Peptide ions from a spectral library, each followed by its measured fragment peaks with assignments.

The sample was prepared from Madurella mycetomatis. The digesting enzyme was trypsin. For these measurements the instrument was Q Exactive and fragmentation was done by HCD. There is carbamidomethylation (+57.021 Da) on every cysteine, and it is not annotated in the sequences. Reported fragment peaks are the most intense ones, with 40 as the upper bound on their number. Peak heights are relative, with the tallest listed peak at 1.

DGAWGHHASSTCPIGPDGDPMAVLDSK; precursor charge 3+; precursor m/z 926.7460
159.092	0.265 <imm W>
183.149	0.503
234.145	0.245 <y2>
244.093	0.181 <b3>
270.107	0.151 <int. GPD>
300.137	0.288 <int. PMA>
349.173	0.180 <y3>
371.213	0.183
385.136	0.250 <int. PDGD>
399.208	0.302 <int. PMAV>
424.146	0.128
442.159	0.315
459.205	0.147
460.198	0.167 <b9++>
462.257	0.158 <y4>
545.228	0.200 <b11-H2O++>
550.778	0.134
551.996	0.134
553.728	0.150
554.240	0.134 <b11++>
573.211	0.139
579.737	0.218
632.359	0.268 <y6>
684.257	0.161
761.299	0.228
832.352	0.383 <b8>
840.345	0.155
860.458	1.000 <y8>
919.384	0.202 <b9>
1032.523	0.148
1068.475	0.166
1089.444	0.262 <b11-H2O>
1159.500	0.154
1244.580	0.224 <y12>
1249.463	0.205 <b12-H2O>
1267.492	0.209 <b12>
1301.597	0.301 <y13>
1302.617	0.190
1422.567	0.153
1487.571	0.148
Match confidence: secure

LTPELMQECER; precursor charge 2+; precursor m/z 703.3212
147.113	0.155
158.092	0.221 <y1-NH3>
158.964	0.277
175.119	0.681 <y1>
186.087	0.183
187.072	0.197
187.144	0.167 <a2>
199.108	0.838
201.122	0.201
215.138	0.131 <b2>
227.102	0.896
230.077	0.207
246.155	0.198
301.114	0.343
301.186	0.165
333.194	0.269
340.186	0.404 <int. PEL>
440.214	0.129
454.192	0.137
458.306	0.666
459.198	0.140
464.190	0.226 <y3>
524.911	0.162
527.262	0.167
593.235	0.356 <y4>
693.335	0.160
721.295	0.438 <y5>
747.402	0.795
799.662	0.152
852.331	0.982 <y6>
862.425	0.888
864.448	0.245
965.416	1.000 <y7>
975.507	0.249
1032.540	0.763
1077.439	0.252 <y8-NH3>
1094.461	0.543 <y8>
1095.448	0.287
1191.504	0.772 <y9>
1192.523	0.485
Match confidence: probable

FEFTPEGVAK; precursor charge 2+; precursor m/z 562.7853
147.112	0.092 <y1>
159.092	0.068
175.119	0.066
176.107	0.085
186.091	0.281
199.108	0.178 <int. TP>
218.150	0.150 <y2>
221.128	0.066
227.103	0.297 <int. PE>
231.113	0.119
233.164	0.064
249.123	1.000 <a2>
257.140	0.185
277.118	0.422 <b2>
284.124	0.425 <int. PEG>
285.133	0.229
298.140	0.078
300.671	0.065 <y6++>
355.198	0.303
374.240	0.246 <y4>
380.209	0.136
383.192	0.342 <int. PEGV>
385.171	0.074 <int. TPEG>
426.236	0.122
454.229	0.123 <int. PEGVA>
456.242	0.070
484.242	0.056
486.270	0.063
503.280	0.074 <y5>
571.355	0.068
576.310	0.059
599.351	0.153
600.335	0.728 <y6>
613.299	0.066
684.442	0.073
701.384	0.139 <y7>
712.441	0.124
792.385	0.070
848.447	0.136 <y8>
863.415	0.096
Match confidence: secure

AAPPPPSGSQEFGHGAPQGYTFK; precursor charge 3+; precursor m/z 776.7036
147.113	0.383 <y1>
167.118	0.212 <int. PP-CO>
183.113	0.205
195.113	0.311 <int. PP>
226.118	0.226 <int. PQ>
282.144	0.175 <int. PPS>
294.181	0.374 <y2>
395.229	0.405 <y3>
418.206	0.280
425.222	0.233
464.390	0.177
498.733	0.395
536.249	0.200
547.246	0.172
558.324	0.322
576.759	0.206
590.271	0.188
615.314	0.370 <y5>
625.282	0.166
655.305	0.160
664.646	0.403
689.313	0.219
730.660	0.179
733.320	0.199
739.353	0.226
786.360	0.188
840.429	1.000 <y7>
899.419	0.234 <y17++>
900.408	0.222
911.455	0.268 <y8>
947.939	0.355 <y18++>
948.443	0.480 <y18++ isotope>
968.486	0.789 <y9>
970.470	0.192
996.461	0.494 <y19++>
1152.512	0.476
1162.567	0.212 <y11>
1358.979	0.231
1385.645	0.215
1730.636	0.198
Match confidence: secure